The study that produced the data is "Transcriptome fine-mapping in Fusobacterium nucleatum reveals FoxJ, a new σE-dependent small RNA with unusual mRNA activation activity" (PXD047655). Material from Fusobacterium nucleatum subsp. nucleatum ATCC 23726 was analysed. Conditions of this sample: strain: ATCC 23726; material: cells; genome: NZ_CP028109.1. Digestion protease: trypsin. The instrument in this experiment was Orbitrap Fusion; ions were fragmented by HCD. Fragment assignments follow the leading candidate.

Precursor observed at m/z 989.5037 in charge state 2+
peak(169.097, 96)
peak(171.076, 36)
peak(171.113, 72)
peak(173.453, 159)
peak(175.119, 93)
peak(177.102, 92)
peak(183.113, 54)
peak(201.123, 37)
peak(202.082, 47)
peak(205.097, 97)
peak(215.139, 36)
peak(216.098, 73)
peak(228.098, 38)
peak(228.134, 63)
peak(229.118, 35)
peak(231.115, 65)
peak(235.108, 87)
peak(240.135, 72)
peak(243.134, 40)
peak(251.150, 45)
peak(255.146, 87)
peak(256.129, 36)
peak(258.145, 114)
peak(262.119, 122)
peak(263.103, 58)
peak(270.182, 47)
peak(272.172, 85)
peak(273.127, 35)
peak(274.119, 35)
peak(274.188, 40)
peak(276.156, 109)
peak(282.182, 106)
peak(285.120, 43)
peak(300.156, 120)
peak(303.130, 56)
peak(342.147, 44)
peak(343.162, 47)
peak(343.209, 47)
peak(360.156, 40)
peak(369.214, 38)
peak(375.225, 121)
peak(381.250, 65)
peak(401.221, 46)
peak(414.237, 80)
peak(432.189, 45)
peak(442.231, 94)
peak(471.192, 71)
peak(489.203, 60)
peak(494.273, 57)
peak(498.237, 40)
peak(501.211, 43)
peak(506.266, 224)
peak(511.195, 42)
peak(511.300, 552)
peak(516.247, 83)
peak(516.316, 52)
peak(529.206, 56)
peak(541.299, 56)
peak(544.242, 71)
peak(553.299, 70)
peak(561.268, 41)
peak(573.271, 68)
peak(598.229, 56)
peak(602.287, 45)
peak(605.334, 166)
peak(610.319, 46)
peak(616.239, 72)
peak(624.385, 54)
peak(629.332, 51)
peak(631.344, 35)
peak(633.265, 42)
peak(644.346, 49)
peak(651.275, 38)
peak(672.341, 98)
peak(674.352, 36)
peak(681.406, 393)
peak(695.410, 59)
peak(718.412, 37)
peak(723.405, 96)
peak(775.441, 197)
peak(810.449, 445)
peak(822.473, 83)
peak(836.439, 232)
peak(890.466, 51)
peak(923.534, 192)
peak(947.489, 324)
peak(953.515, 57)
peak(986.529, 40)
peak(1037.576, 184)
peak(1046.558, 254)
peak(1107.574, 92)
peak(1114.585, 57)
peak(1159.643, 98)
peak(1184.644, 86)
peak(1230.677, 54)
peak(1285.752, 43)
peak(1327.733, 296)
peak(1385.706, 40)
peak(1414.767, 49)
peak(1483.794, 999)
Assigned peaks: [(276.156, "y2"), (375.225, "y3"), (506.266, "y4"), (605.334, "y5"), (718.412, "y6"), (775.441, "y7"), (890.466, "y8"), (947.489, "y9"), (1046.558, "y10"), (1159.643, "y11"), (1230.677, "y12"), (1327.733, "y13"), (1414.767, "y14"), (205.097, "b2"), (262.119, "b3"), (651.275, "b7"), (258.145, "y2-H2O"), (432.189, "b5-H2O"), (633.265, "b7-H2O"), (177.102, "a2"), (256.129, "int SPA"), (270.182, "int IVG"), (282.182, "int PAI"), (285.120, "int STN-H2O"), (303.130, "int STN"), (343.162, "int GDGI"), (369.214, "int SPAI"), (381.250, "int PAIV"), (401.221, "int GIVM"), (553.299, "int PAIVGD")]
Top hit: GFGSTNSPAIVGDGIVMVEK
Confidence: 99%
Mods: none
Molecular formula: C86H140N22O29S
Calculated monoisotopic mass: 1976.9877 Da
Precursor error: +2.6 ppm
Share of listed intensity explained: 31%
Backbone bonds with an ion: 15 of 19
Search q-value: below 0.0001
Organism: Fusobacterium nucleatum
Measured neutral mass: 1976.993 Da